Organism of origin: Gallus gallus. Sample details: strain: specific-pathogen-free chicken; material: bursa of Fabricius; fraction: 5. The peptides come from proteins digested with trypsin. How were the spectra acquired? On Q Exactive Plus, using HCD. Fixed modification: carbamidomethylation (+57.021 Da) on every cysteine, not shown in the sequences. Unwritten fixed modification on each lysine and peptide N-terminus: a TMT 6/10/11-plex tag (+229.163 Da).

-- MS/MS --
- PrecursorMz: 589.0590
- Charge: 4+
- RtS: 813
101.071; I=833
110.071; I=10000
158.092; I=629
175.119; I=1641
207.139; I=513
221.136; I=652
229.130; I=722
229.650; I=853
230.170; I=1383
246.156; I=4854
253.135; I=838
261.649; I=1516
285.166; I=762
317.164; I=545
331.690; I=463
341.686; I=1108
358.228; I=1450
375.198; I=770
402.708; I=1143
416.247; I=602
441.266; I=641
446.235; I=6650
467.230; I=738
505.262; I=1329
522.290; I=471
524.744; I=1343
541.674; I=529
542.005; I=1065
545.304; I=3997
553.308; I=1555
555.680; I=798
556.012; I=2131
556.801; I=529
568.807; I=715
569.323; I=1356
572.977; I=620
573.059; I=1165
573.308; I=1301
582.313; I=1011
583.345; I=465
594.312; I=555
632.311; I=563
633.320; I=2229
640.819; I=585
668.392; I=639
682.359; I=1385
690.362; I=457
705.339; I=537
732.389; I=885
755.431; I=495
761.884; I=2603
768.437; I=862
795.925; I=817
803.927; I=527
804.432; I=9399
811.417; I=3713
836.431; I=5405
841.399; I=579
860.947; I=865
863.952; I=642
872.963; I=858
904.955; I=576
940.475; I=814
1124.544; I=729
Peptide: QM[Oxidation]QVVLERPETDHVAEAR (prob. 99%)
PTMs: oxidation on M2
Molecular formula: C96[13C]4H166N29[15N]O33S
Calculated mass: 2352.2059 Da
Matched intensity: 62%
Taxon: Gallus gallus
Precursor neutral mass: 2352.207 Da
Stretches of unproven order: R8-D12
Identified fragments: 175.119: y1 +R, 246.156: y2 +A, 375.198: y3 +E, 446.235: y4 +A, 545.304: y5 +V, 682.359: y6 +H, 341.686: y6 2+, 640.819: y11 2+, 705.339: y12 2+ +E, 761.884: y13 2+ +L, 811.417: y14 2+ +V, 860.947: y15 2+ +V, 358.228: b1 +Q, 505.262: b2 +M[Oxidation], 633.320: b3 +Q, 732.389: b4 +V, 836.431: b12 2+, 904.955: b13 2+ +H, 158.092: y1-NH3, 229.130: y2-NH3, 632.311: y11-NH3 2+, 441.266: b2-CH4SO, 569.323: b3-CH4SO, 668.392: b4-CH4SO, 573.059: parent-CH4SO 4+, 101.071: imm Q, 110.071: imm H, 230.170: tag ion, 573.308: parent-CH4SO 4+ M+1